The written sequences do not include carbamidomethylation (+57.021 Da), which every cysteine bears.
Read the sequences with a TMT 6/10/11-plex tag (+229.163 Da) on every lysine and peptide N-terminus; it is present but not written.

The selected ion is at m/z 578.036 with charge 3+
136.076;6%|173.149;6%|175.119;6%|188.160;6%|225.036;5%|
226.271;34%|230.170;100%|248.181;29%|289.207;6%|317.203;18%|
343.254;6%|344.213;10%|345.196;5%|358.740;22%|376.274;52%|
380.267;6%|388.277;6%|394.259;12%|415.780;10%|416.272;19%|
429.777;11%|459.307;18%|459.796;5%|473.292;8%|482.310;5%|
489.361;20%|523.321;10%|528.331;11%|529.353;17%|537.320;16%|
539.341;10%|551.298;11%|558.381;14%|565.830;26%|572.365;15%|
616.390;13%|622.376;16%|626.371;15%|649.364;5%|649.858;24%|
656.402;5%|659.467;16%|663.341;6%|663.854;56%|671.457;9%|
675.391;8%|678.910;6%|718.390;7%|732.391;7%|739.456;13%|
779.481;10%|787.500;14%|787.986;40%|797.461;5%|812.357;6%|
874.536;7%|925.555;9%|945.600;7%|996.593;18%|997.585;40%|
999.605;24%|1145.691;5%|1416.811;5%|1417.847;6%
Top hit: KEAASQGLLK
Match confidence: 99%
Alternative assignments: none found
Bond coverage: 9 of 9; From protein: Protein phosphatase 1 regulatory subunit 16A (PPP1R16A, Q96I34)
Peak annotations: whole tag = 230.170 | b2^2 = 358.740 | y1 = 376.274 | b3^2 = 394.259 | b4^2 = 429.777 | b5^2 = 473.292 | y2 = 489.361 | b6^2 = 537.320 | b7^2 = 565.830 | prec-17^3 = 572.365 | b8^2 = 622.376 | y4 = 659.467 | b9^2 = 678.910 | b3 = 787.500 | y7 = 945.600 | y8-17 = 999.605 | y9 = 1145.691

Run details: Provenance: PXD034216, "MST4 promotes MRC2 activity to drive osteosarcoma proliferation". The sample derives from Homo sapiens. The study examines how the kinase MST4 drives osteosarcoma cell proliferation. SaOS-2 osteosarcoma cells overexpressing MST4 were compared with empty-vector control cells (three dish replicates each) by TMT-labelled quantitative proteomics, with follow-up PRM validation and siRNA knockdown of candidate proteins. Recorded for this sample: strain: SaOS-2; material: osteosarcoma cells; tmt mix: MST4 overexpression and empty vector control, three replicates each. Digestion was done with trypsin. Tandem mass spectra were obtained on Orbitrap Fusion by means of HCD fragmentation.